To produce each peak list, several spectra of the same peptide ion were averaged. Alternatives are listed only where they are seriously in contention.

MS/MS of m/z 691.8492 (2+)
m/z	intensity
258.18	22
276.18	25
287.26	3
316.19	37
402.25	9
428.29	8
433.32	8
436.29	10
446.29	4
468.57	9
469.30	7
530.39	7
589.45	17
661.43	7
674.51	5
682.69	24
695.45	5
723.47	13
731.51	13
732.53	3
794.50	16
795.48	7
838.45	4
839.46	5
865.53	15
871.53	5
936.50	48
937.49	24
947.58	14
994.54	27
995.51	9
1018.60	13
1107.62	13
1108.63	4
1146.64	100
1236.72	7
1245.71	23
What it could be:
1) HVGAASEAAAELEK, probability 99%
Modifications: none
Elemental formula: C58H95N17O22
Calculated monoisotopic mass: 1381.6838 Da
Share of listed intensity explained: 68%
Backbone bonds with an ion: 11 of 13
Order taken from the database: G3-A4, S6-E7
Peak assignments:
- 589.45: y5
- 731.51: y7
- 947.58: y9
- 1018.60: y10
- 1146.64: y12
- 1245.71: y13
- 436.29: b5
- 723.47: b8
- 794.50: b9
- 865.53: b10
- 433.32: b10^2
- 994.54: b11
- 1107.62: b12
- 1236.72: b13
- 258.18: y2-H2O
- 695.45: a8
- 276.18: y2 or b3-H2O
- 682.69: parent-H2O^2
- 732.53: y7+i
- 795.48: b9+i
- 995.51: b11+i
- 1108.63: b12+i

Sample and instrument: The analysed material came from Zea mays. Fragmented by HCD. Fragment m/z values are accurate only to about 0.5.